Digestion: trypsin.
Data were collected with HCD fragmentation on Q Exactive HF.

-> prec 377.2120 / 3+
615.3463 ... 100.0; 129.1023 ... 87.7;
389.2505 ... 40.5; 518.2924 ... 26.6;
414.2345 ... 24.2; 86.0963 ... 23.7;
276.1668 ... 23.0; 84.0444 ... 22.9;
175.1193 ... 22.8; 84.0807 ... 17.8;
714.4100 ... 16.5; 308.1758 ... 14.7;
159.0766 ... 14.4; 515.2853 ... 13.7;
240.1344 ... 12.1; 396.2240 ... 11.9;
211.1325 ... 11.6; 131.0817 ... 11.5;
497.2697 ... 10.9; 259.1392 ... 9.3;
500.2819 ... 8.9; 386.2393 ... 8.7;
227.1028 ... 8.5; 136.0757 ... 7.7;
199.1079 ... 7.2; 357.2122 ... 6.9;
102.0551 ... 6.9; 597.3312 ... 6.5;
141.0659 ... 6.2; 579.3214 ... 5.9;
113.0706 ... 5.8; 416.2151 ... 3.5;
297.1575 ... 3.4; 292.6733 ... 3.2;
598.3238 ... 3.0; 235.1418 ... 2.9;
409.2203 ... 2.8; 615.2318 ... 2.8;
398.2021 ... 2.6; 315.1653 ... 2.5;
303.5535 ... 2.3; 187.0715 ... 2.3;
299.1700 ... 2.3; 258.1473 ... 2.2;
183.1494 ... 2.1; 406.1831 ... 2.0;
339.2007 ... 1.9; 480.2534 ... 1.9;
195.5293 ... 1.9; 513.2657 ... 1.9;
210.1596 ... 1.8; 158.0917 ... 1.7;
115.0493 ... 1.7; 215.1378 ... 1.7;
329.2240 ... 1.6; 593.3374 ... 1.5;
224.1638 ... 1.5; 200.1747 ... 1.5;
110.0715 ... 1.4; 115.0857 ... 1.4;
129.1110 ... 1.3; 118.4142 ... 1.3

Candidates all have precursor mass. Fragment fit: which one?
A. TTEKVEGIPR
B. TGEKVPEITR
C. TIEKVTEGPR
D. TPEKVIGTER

It is B, TGEKVPEITR. Match counts for b and y ions: 1 for A, 11 for B, 2 for C and 2 for D.

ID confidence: high
Fragment assignments: {"175.12": "y1", "276.17": "y2", "389.25": "y3", "518.29": "y4", "615.35": "y5", "308.18": "y5(2+)", "714.41": "y6", "159.08": "b2", "416.22": "b4", "515.29": "b5", "258.15": "b5(2+)", "158.09": "y1-NH3", "259.14": "y2-NH3", "500.28": "y4-H2O", "597.33": "y5-H2O", "598.32": "y5-NH3", "299.17": "y5-H2O(2+)", "141.07": "b2-H2O", "398.20": "b4-H2O", "497.27": "b5-H2O", "131.08": "a2", "187.07": "int GE", "199.11": "int PE-CO", "215.14": "int IT", "227.10": "int PE", "297.16": "int GEK-H2O", "315.17": "int GEK", "339.20": "int EKV-H2O", "357.21": "int EKV", "414.23": "int GEKV", "84.04": "imm. E-H2O", "84.08": "imm. K-NH3", "86.10": "imm. L/I", "102.06": "imm. E"}